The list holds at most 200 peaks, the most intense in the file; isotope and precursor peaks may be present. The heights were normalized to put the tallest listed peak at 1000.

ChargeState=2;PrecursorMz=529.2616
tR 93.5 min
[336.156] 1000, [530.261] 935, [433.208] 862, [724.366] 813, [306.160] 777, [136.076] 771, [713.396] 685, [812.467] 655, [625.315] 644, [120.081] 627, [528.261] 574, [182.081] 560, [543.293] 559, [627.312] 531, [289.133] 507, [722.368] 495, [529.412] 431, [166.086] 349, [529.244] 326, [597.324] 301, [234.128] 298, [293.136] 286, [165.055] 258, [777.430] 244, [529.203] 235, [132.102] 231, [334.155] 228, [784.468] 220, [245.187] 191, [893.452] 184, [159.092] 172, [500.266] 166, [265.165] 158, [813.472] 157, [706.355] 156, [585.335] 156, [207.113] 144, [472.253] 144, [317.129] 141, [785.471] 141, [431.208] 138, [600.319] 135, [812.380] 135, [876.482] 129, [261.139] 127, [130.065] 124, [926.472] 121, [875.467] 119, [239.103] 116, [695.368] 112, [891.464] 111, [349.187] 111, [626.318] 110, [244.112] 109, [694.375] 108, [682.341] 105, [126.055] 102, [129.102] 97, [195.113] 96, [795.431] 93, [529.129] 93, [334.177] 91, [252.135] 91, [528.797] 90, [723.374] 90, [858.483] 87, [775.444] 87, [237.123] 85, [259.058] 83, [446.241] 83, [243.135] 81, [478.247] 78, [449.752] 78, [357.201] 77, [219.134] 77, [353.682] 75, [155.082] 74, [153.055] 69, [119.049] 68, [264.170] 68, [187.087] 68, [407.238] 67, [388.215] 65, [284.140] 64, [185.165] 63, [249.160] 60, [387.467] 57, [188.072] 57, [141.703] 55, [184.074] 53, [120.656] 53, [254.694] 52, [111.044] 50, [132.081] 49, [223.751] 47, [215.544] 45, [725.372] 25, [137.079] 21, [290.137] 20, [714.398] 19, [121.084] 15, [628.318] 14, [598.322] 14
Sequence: WFPPPPPGY
ID confidence: high
PTMs: none; Elemental formula: C56H68N10O11; Calculated mass: 1056.5069 Da; Matched intensity: 43%; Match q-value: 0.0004; From protein: Sciellin (SCEL, O95171); Location: 163-171
Identified fragments: Imm-F = 120.081 | Imm-F isotope = 121.084 | Imm-Y = 136.076 | Imm-Y isotope = 137.079 | int. PG = 155.082 | Imm-W = 159.092 | y1+ = 182.081 | int. PP = 195.113 | y2+ = 239.103 | int. PPG = 252.135 | a2+ = 306.160 | b2+ = 334.155 | y3+ = 336.156 | int. PPPG = 349.187 | b3+ = 431.208 | y4+ = 433.208 | int. PPPPG = 446.241 | int. PPPPPG = 543.293 | b5+ = 625.315 | b5+ isotope = 626.318 | y6+ = 627.312 | y6+ isotope = 628.318 | a6+ = 694.375 | b6+ = 722.368 | b6+ isotope = 723.374 | y7+ = 724.366 | y7+ isotope = 725.372

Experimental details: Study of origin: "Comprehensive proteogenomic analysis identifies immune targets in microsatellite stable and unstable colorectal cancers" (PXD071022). The sample was taken from Homo sapiens. Sample details: material: primary tumor tissue (colon); clinical group: mucinous adenocarcinoma; extract: HLA class I peptides (W6/32 immunoprecipitation). The peptides went into the measurement without being digested by a protease. Mass spectrometer used: Orbitrap Ascend.